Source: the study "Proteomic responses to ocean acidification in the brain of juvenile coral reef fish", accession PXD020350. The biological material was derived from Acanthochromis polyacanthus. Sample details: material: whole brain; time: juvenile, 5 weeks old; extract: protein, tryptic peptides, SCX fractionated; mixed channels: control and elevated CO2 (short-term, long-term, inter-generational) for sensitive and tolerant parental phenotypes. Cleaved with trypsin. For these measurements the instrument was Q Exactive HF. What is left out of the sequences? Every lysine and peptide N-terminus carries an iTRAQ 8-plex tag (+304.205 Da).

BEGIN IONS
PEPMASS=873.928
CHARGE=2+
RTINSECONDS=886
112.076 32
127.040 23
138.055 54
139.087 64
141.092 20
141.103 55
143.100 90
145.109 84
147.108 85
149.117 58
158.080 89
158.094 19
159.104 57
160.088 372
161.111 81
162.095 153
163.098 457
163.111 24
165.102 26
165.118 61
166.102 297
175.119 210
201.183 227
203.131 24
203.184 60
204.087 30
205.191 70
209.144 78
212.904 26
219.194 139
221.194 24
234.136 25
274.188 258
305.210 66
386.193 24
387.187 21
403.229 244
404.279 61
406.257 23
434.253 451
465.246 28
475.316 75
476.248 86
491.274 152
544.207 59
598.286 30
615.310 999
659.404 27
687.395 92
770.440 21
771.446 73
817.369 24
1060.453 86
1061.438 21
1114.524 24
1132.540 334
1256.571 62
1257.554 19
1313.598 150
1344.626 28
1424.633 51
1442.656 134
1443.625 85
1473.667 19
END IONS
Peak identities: 615.310 -> y(5), 434.253 -> b(1), 1132.540 -> b(9), 274.188 -> y(2), 403.229 -> y(3), 175.119 -> y(1), 491.274 -> b(2), 1313.598 -> y(13), 687.395 -> b(4), 1060.453 -> y(10), 305.210 -> intact tag, 1256.571 -> y(12), 598.286 -> y(5)-17, 1344.626 -> b(11), 659.404 -> a(4), 817.369 -> y(7), 1114.524 -> b(9)-18, 406.257 -> a(1), 1473.667 -> b(12), 158.094 -> y(1)-17
Candidates, best first:
  EGPVGGESDPDEVR, 99%
Monoisotopic mass: 1745.8375 Da
Intensity explained: 48%
Bonds covered: 8 of 13
Measured neutral mass: 1745.841 Da
Stretches of unproven order: P3-V4, G5-E7, S8-D9, P10-D11